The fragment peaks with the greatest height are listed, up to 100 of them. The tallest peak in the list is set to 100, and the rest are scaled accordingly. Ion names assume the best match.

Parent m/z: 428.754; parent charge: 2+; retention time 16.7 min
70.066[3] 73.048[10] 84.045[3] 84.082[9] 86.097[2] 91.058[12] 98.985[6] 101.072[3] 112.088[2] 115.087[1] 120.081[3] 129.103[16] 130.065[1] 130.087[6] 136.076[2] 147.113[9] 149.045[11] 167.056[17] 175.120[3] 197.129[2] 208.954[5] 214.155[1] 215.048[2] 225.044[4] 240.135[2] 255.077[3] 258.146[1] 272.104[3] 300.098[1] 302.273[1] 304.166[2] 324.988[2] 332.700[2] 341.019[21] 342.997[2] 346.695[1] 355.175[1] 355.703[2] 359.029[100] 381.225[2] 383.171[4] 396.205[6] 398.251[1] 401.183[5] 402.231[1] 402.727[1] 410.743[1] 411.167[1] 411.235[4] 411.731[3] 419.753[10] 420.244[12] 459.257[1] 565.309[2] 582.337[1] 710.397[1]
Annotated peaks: 147.113 [y1] | 459.257 [y4] | 398.251 [b3] | 582.337 [b5] | 710.397 [b6] | 355.703 [b6²⁺] | 129.103 [y1-H2O] | 130.087 [y1-NH3] | 258.146 [y2-NH3] | 381.225 [b3-NH3] | 565.309 [b5-NH3] | 346.695 [b6-H2O²⁺] | 101.072 [a1] | 214.155 [a2] | 419.753 [parent-H2O²⁺] | 420.244 [parent-NH3²⁺] | 70.066 [imm. P] | 84.045 [imm. Q-NH3] | 84.082 [imm. K-NH3] | 86.097 [imm. L/I] | 112.088 [imm. R-NH3]
Proposed peptide: QLRPSQK (0.95)
PTMs: none; Chemical formula: C36H65N13O11; Bond coverage: 3 of 6; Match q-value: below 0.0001; Protein's organism: Ectocarpus siliculosus; Residues the ladder does not order: Q1-R3, P4-S5

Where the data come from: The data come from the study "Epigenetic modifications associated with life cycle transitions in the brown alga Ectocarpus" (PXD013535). The sample comes from Ectocarpus siliculosus. Sample conditions: strain: Ec32; material: histones from isolated nuclei; extract: acid-extracted histones, SDS-PAGE gel band, protease digest. The enzyme used for digestion was trypsin. Fragmentation by HCD; spectra measured on Q Exactive HF-X.